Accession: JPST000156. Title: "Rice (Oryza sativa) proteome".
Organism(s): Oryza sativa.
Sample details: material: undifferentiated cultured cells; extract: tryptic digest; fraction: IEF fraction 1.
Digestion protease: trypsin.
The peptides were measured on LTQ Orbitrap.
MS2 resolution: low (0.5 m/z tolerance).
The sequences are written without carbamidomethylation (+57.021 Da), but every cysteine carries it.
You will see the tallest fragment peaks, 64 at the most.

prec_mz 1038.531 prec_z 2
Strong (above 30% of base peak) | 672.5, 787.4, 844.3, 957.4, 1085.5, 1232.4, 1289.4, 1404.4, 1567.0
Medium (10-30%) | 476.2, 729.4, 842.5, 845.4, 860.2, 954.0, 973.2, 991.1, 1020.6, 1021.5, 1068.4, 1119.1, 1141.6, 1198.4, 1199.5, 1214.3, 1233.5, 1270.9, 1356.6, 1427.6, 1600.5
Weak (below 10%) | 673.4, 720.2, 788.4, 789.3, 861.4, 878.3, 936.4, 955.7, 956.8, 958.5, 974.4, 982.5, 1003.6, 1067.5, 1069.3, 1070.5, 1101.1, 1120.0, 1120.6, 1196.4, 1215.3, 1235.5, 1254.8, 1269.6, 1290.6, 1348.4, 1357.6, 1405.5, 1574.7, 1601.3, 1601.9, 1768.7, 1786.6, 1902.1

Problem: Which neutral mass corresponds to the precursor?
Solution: 2075.047 Da; that is (m/z − 1.00728) times 2.

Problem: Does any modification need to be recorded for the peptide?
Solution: None.

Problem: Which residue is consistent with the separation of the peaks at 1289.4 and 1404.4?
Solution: Here the gap is 115.0, a match for aspartate (D) with its residue mass of 115.0.

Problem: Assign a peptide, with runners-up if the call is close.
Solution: VAETTFASAIQIGDPVSVDR
P(correct): 99%
Competing matches: none found

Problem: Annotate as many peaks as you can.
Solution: y(4) = 476.2 | y(6) = 672.5 | y(6)+i = 673.4 | b(7) = 720.2 | y(7) = 787.4 | y(7)+i = 788.4 | y(8) = 844.3 | y(8)+i = 845.4 | b(9)-18 = 860.2 | b(9)-18+i = 861.4 | b(9) = 878.3 | y(9) = 957.4 | y(9)+i = 958.5 | b(10)-18 = 973.2 | b(10)-18+i = 974.4 | y(10)-18 = 1067.5 | y(10)-17 = 1068.4 | y(10)-17+i = 1069.3 | y(10) = 1085.5 | y(11) = 1198.4 | y(11)+i = 1199.5 | b(12) = 1232.4 | b(12)+i = 1233.5 | y(12) = 1269.6 | b(13) = 1289.4 | y(13) = 1356.6 | y(13)+i = 1357.6 | b(14) = 1404.4 | b(14)+i = 1405.5 | y(14) = 1427.6 | y(15) = 1574.7 | b(16) = 1600.5 | b(18)-18 = 1768.7 | b(18) = 1786.6 | b(19) = 1902.1